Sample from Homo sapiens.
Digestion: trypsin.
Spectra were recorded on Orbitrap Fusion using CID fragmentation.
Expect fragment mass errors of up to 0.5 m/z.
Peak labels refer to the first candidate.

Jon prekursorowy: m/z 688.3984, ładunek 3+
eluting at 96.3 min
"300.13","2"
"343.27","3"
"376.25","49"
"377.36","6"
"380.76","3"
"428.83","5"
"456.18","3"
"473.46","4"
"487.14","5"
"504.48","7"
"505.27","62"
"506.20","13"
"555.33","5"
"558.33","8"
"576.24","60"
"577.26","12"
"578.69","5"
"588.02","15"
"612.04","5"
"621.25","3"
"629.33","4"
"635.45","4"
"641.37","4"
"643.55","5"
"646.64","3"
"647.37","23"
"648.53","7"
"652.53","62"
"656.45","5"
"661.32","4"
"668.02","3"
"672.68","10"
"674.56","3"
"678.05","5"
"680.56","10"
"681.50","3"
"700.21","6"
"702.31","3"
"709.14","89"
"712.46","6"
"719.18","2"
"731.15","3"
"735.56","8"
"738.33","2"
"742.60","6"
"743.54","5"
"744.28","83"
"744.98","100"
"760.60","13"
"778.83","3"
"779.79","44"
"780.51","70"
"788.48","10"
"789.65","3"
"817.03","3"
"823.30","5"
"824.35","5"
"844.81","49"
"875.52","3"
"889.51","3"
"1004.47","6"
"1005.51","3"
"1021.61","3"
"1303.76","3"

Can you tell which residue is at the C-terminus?
Lysine, K.

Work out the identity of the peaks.
343.27 (b1), 376.25 (y1), 377.36 (y1 13C), 380.76 (y5++), 505.27 (y2), 506.20 (y2 13C), 558.33 (y3-H2O), 576.24 (y3), 577.26 (y3 13C), 588.02 (b8++), 641.37 (b4), 647.37 (y4), 648.53 (y4 13C), 652.53 (b9++), 709.14 (b10++), 735.56 (b11-H2O++), 744.28 (b11++), 760.60 (y5), 779.79 (b12++), 788.48 (b5), 789.65 (b5 13C), 844.81 (b13++), 875.52 (b6), 889.51 (y6), 1004.47 (b7), 1005.51 (b7 13C), 1303.76 (b9)

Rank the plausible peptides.
[TMT6plex]-LLGQFSEK[Acetyl]ELAAEK[TMT6plex] (confident)